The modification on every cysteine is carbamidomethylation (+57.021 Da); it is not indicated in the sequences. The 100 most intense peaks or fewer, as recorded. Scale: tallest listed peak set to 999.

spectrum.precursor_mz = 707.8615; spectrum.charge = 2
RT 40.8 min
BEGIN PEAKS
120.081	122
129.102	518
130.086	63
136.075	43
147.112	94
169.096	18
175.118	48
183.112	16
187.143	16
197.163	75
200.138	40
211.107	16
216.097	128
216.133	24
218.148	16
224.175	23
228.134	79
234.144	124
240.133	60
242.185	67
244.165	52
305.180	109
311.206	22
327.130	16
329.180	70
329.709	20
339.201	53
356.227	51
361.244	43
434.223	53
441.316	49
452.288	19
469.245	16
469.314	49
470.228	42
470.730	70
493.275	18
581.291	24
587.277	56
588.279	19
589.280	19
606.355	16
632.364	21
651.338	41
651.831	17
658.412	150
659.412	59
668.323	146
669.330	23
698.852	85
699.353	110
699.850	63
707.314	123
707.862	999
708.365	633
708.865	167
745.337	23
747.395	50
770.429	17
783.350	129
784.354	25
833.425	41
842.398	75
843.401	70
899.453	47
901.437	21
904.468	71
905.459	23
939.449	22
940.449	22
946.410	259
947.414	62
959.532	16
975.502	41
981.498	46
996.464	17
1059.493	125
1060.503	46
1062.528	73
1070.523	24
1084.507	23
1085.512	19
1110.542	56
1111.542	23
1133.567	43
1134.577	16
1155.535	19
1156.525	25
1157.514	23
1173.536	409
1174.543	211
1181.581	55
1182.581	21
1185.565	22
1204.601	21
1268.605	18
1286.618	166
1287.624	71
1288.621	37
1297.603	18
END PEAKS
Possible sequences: {"KINLYDSFEASK": "confident"}
Formula: C64H99N15O21 | Precursor mass error: -3.9 ppm | Source protein: Glutamate receptor ionotropic, kainate 2 (GRIK2, Q13002) | Residues: 82-93 | Measured neutral mass: 1413.708 Da | Residues the ladder does not order: none
Peak labels: [(147.112, "y1"), (234.144, "y2"), (305.180, "y3"), (434.223, "y4"), (581.291, "y5"), (668.323, "y6"), (783.350, "y7"), (946.410, "y8"), (1059.493, "y9"), (1173.536, "y10"), (587.277, "y10^2"), (1286.618, "y11"), (242.185, "b2"), (356.227, "b3"), (469.314, "b4"), (747.395, "b6"), (981.498, "b8"), (1110.542, "b9"), (1181.581, "b10"), (1268.605, "b11"), (129.102, "y1-H2O"), (130.086, "y1-NH3"), (216.133, "y2-H2O"), (1155.535, "y10-H2O"), (224.175, "b2-H2O"), (339.201, "b3-NH3"), (452.288, "b4-NH3"), (441.316, "a4"), (698.852, "prec-H2O^2"), (699.353, "prec-NH3^2"), (707.862, "prec^2"), (200.138, "int. IN-CO"), (228.134, "int. IN"), (120.081, "imm F"), (136.075, "imm Y"), (669.330, "y6+i"), (699.850, "prec-NH3^2+i"), (708.365, "prec^2+i"), (708.865, "prec^2+2i"), (784.354, "y7+i"), (947.414, "y8+i"), (1060.503, "y9+i"), (1111.542, "b9+i"), (1174.543, "y10+i"), (1182.581, "b10+i"), (1287.624, "y11+i"), (1288.621, "y11+2i")]

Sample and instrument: Organism of origin: Homo sapiens. Precursors were fragmented using HCD.